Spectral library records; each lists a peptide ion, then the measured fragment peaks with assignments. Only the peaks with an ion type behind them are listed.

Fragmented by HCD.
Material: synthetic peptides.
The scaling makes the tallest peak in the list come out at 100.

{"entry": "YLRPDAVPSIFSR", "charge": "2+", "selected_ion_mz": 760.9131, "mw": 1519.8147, "Mz": [1259.669, 1227.637, 1112.598, 1088.571, 1084.612, 999.526, 991.525, 876.494, 815.438, 805.456, 787.454, 751.907, 716.372, 706.389, 689.357, 645.334, 622.838, 614.327, 433.255, 416.225, 405.260, 392.191, 277.153, 249.159, 245.124, 175.119, 136.075, 120.080, 112.086], "y": [7, 6, 14, 100, 10, 14, 7, 80, 30, 9, 6, 37, 9, 28, 10, 67, 11, 23, 46, 9, 10, 11, 9, 25, 9, 29, 12, 8, 6], "annotation": ["b11", "y11-NH3", "b10", "y10", "a10", "b9", "y9", "y8", "b7", "y7", "y7-H2O", "parent-H2O²⁺", "b6", "y6", "y6-NH3", "b5", "y11²⁺", "y11-NH3²⁺", "b3", "b3-NH3", "a3", "y3-NH3", "b2", "a2", "y2-NH3", "y1", "imm(Y)", "imm(F)", "imm(R-NH3)"]}
Confidence: firm, 99%

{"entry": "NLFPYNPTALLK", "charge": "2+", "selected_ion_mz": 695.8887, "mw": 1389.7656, "Mz": [1163.644, 1016.575, 919.523, 756.462, 644.302, 642.417, 508.791, 496.312, 444.316, 384.187, 383.228, 375.204, 375.164, 373.280, 358.175, 357.192, 270.146, 261.123, 260.196, 252.133, 233.128, 228.134, 200.139, 147.112, 120.081], "y": [5, 29, 8, 14, 10, 31, 6, 7, 6, 4, 15, 26, 18, 4, 7, 9, 7, 10, 5, 4, 13, 35, 100, 5, 43], "annotation": ["y10", "y9", "y8", "y7", "internal-PYNPTA", "y6", "y9²⁺", "internal-PTALL", "y4", "internal-NPTA", "internal-PTAL", "b3", "internal-PYN", "y3", "b3-NH3", "b3-H2O", "internal-PTA", "internal-PY", "y2", "internal-PTA-H2O", "internal-PY-CO", "b2", "a2", "y1", "imm(F)"]}
Confidence: firm, 99%

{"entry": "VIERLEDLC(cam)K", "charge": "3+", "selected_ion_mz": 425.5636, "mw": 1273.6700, "Mz": [588.307, 535.253, 531.766, 522.761, 467.244, 420.227, 392.541, 307.143, 213.160, 185.165], "y": [63, 2, 100, 5, 3, 3, 1, 1, 7, 22], "annotation": ["y9²⁺", "y4", "y8²⁺", "y8-H2O²⁺", "y7²⁺", "y3", "y9³⁺", "y2", "b2", "a2"]}
Confidence: firm, 99%